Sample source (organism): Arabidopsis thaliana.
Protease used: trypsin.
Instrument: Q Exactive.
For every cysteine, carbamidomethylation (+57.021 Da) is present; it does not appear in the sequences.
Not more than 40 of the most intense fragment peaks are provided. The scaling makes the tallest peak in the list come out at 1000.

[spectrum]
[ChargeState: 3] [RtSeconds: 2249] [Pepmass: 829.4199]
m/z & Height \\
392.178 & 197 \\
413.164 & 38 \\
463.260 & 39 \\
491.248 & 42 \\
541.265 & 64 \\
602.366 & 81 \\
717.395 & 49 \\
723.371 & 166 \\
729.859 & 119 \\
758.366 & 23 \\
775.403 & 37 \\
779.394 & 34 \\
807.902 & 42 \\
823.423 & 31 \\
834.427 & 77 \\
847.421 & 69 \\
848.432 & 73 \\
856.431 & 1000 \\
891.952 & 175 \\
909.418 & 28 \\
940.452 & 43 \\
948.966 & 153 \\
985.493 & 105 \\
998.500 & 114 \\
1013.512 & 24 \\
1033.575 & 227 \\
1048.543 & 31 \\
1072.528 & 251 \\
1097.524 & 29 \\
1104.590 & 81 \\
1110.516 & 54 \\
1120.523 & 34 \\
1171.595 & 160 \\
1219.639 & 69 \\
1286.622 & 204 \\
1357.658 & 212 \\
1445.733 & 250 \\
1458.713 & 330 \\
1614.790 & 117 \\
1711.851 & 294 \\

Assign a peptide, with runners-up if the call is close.
LYDVVNAPGVTADVSHMDTGAVVR (confidence 99%)

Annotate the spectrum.
y(6): 602.366
y(7): 717.395
y(8): 848.432
y(9): 985.493
y(10): 1072.528
y(11): 1171.595
y(12): 1286.622
y(13): 1357.658
y(14): 1458.713
y(14)^2: 729.859
y(15)^2: 779.394
y(16): 1614.790
y(16)^2: 807.902
y(17): 1711.851
y(17)^2: 856.431
y(18)^2: 891.952
y(19)^2: 948.966
y(20)^2: 998.500
b(3): 392.178
b(4): 491.248
b(7): 775.403
y(17)-H2O^2: 847.421
y(19)-NH3^2: 940.452
b(7)-NH3: 758.366
a(4): 463.260
prec-H2O^3: 823.423
internal-PGVTAD: 541.265

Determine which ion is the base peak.
m/z: 856.431 | Ion: y(17)^2 | Description: the last 17 residues (PGVTADVSHMDTGAVVR), charge 2+

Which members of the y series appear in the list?
y6, y7, y8, y9, y10, y11, y12, y13, y14, y15, y16, y17, y18, y19 and y20.